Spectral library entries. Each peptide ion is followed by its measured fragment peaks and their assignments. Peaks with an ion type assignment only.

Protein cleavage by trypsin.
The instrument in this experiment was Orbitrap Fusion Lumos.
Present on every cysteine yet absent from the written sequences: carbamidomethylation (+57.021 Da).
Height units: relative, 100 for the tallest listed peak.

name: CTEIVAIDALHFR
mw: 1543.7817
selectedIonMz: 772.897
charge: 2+
peak_mz: [110.071, 133.043, 175.119, 215.139, 231.097, 234.090, 243.133, 244.074, 262.085, 284.195, 322.185, 344.180, 373.116, 391.127, 442.221, 459.249, 476.214, 504.211, 572.331, 603.283, 643.367, 674.318, 741.373, 758.392, 871.476, 925.486, 942.513, 1024.556, 1041.581, 1154.668, 1283.705]
ab: [4, 7, 7, 3, 2, 11, 4, 16, 24, 4, 5, 3, 37, 64, 5, 9, 8, 19, 5, 3, 39, 3, 2, 29, 30, 5, 100, 3, 94, 29, 22]
ion: ["Imm-H", "a1", "y1", "internal EI-CO", "internal TE", "a2", "internal EI", "b2-H2O", "b2", "internal IVA", "y2", "internal TEI", "b3-H2O", "b3", "y3-NH3", "y3", "a4", "b4", "y4", "b5", "y5", "b6", "y6-NH3", "y6", "y7", "y8-NH3", "y8", "y9-NH3", "y9", "y10", "y11"]
Confidence in the match: 0.99

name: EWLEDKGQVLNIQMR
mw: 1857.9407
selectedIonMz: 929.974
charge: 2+
peak_mz: [159.090, 175.118, 243.134, 244.128, 285.155, 288.133, 298.118, 306.159, 316.128, 358.160, 411.202, 429.211, 434.217, 547.301, 661.345, 774.427, 840.385, 858.401, 873.496, 984.522, 986.454, 1001.553, 1041.542, 1058.574, 1169.639, 1186.669, 1284.668, 1301.696, 1413.724, 1430.735, 1543.822, 1729.894, 1858.944]
ab: [3, 13, 7, 8, 3, 29, 26, 6, 33, 8, 7, 8, 12, 10, 20, 36, 3, 3, 29, 5, 3, 20, 8, 100, 3, 44, 4, 35, 4, 32, 4, 6, 20]
ion: ["Imm-W", "y1", "internal LE", "internal DK", "internal GQV", "a2", "b2-H2O", "y2", "b2", "internal LED", "b3-H2O", "b3", "y3", "y4", "y5", "y6", "b7-H2O", "b7", "y7", "y8-NH3", "b8", "y8", "y9-NH3", "y9", "y10-NH3", "y10", "y11-NH3", "y11", "y12-NH3", "y12", "y13", "y14", "precursor"]
Confidence in the match: 0.99

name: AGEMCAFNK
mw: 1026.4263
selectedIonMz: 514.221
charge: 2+
peak_mz: [101.071, 102.055, 104.053, 120.080, 129.066, 129.102, 130.086, 133.043, 147.113, 159.076, 187.071, 204.080, 230.114, 232.074, 233.096, 243.079, 243.146, 244.128, 258.108, 261.089, 261.155, 292.078, 318.113, 363.114, 379.143, 389.148, 391.199, 408.223, 469.696, 479.261, 493.186, 510.182, 549.181, 622.262, 639.291, 770.331, 881.365, 899.369, 938.392, 956.395]
ab: [15, 33, 11, 4, 44, 31, 6, 11, 16, 10, 24, 6, 7, 14, 5, 4, 5, 11, 51, 5, 46, 10, 6, 16, 12, 4, 4, 37, 3, 46, 4, 6, 3, 7, 94, 100, 8, 23, 3, 41]
ion: ["a2", "Imm-E", "Imm-M", "Imm-F", "b2", "y1-H2O", "y1-NH3", "Imm-C(cam)", "y1", "internal GE-CO", "internal GE", "internal CA-CO", "a3", "internal CA", "internal EM-CO", "internal EM-H2O", "y2-H2O", "y2-NH3", "b3", "internal EM", "y2", "internal MC", "internal GEM", "internal MCA", "internal CAF", "b4", "y3-NH3", "y3", "y8-H2O(2+)", "y4", "internal CAFN", "internal MCAF", "b5", "y5-NH3", "y5", "y6", "y7-H2O", "y7", "y8-H2O", "y8"]
Confidence in the match: 0.99

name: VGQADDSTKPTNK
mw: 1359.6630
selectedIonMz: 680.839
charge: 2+
peak_mz: [101.071, 129.102, 130.086, 147.113, 157.097, 172.107, 186.087, 200.102, 230.149, 257.124, 257.160, 261.155, 285.155, 313.150, 328.198, 356.192, 362.202, 441.245, 442.230, 459.255, 471.221, 503.243, 568.233, 586.247, 587.349, 593.787, 688.398, 775.431, 872.442, 873.430, 890.456, 902.420, 987.471, 988.465, 1005.482, 1058.510, 1059.498, 1076.519, 1187.555, 1204.574, 1243.590, 1244.581, 1261.598, 1360.667]
ab: [28, 23, 4, 8, 11, 3, 20, 4, 7, 10, 8, 15, 41, 3, 3, 10, 8, 11, 10, 100, 4, 3, 3, 4, 16, 17, 10, 29, 3, 4, 34, 5, 5, 6, 55, 5, 8, 81, 34, 11, 4, 13, 56, 52]
ion: ["Imm-Q", "a2", "y1-NH3", "y1", "b2", "internal QA-CO", "internal GQ", "internal QA", "internal TK", "internal GQA", "a3", "y2", "b3", "internal PTN", "a4", "b4", "y3", "y4-H2O", "y4-NH3", "y4", "b5", "y9(2+)", "b6-H2O", "b6", "y5", "y11-H2O(2+)", "y6", "y7", "y8-H2O", "y8-NH3", "y8", "b9", "y9-H2O", "y9-NH3", "y9", "y10-H2O", "y10-NH3", "y10", "y11-NH3", "y11", "y12-H2O", "y12-NH3", "y12", "precursor"]
Confidence in the match: 0.99